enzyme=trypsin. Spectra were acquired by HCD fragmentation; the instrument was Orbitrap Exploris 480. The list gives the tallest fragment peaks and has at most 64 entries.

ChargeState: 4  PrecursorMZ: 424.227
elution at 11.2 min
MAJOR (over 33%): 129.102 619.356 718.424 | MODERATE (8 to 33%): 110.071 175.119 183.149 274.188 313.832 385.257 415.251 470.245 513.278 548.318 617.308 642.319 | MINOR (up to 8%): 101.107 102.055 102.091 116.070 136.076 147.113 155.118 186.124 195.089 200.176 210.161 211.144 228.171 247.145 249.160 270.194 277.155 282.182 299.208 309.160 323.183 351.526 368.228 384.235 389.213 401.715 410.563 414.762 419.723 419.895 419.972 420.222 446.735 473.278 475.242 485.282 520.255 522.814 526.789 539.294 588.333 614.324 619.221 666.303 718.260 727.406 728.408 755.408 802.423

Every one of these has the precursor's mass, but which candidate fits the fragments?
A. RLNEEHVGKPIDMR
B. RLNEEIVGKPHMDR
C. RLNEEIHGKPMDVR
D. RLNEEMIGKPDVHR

The answer is RLNEEIHGKPMDVR, option C. Totals of matched b and y ions: 7 for A, 10 for B, 20 for C and 7 for D.

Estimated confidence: 99%
Peak annotations: y2 274.188 | b5 642.319 | y8 2+ 470.245 | y8 3+ 313.832 | y5 617.308 | y1 175.119 | b4 513.278 | H immonium 110.071 | E immonium 102.055 | precursor-NH3 4+ 419.972 | b6 755.408 | y3 389.213 | precursor-NH3 4+ 13C 420.222 | y7 802.423 | K immonium 101.107 | b3 384.235 | precursor-H2O 4+ 419.723 | y9 3+ 351.526 | a5 614.324 | y5 2+ 309.160 | b9 2+ 539.294 | b2 270.194 | int(HGK) 323.183 | y7 2+ 401.715 | y4 520.255 | a6 727.406 | a4 485.282 | y9 2+ 526.789 | b8 2+ 475.242 | b7 2+ 446.735
Another precursor seems to contribute: KVAYPIR (2+), giving b2 228.171 | b3 299.208 | y3 385.257 | y4 548.318 | y5 619.356 | y6 718.424